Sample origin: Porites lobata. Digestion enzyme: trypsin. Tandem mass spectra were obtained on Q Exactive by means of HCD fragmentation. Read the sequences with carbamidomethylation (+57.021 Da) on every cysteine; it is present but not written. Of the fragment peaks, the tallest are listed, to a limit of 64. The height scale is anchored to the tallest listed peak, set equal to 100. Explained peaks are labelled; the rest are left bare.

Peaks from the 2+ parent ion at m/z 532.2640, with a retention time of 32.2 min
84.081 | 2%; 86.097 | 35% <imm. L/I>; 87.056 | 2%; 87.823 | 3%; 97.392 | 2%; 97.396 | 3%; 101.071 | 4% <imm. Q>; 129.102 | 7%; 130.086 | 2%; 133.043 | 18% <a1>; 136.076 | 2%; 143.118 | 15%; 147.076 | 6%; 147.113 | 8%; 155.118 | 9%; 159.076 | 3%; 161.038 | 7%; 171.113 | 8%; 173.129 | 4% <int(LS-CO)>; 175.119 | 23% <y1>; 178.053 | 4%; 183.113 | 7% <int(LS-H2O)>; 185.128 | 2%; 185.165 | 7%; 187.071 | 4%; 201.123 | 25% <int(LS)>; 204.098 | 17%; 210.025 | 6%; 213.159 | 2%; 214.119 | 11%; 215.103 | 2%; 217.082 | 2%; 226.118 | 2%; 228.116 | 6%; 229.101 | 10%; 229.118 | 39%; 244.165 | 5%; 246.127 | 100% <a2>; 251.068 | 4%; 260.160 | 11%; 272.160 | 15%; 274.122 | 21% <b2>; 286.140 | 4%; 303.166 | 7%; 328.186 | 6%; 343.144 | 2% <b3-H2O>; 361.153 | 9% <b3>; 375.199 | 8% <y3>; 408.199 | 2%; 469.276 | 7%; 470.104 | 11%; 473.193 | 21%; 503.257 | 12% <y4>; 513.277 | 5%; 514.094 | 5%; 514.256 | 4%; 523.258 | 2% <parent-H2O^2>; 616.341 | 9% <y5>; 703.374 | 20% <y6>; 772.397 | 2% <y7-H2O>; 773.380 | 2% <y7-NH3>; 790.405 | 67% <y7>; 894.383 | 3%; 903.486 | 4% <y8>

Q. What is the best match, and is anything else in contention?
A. CLSSLQAER
P(correct): 99%
Alternatives: n/a

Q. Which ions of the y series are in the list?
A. y1, y3, y4, y5, y6, y7 and y8.

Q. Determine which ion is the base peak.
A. What appears at m/z 246.127 is a2, namely the first 2 residues (CL), charge 1+, minus CO.

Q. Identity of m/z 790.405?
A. m/z 790.405 is y7: the last 7 residues (SSLQAER), charge 1+.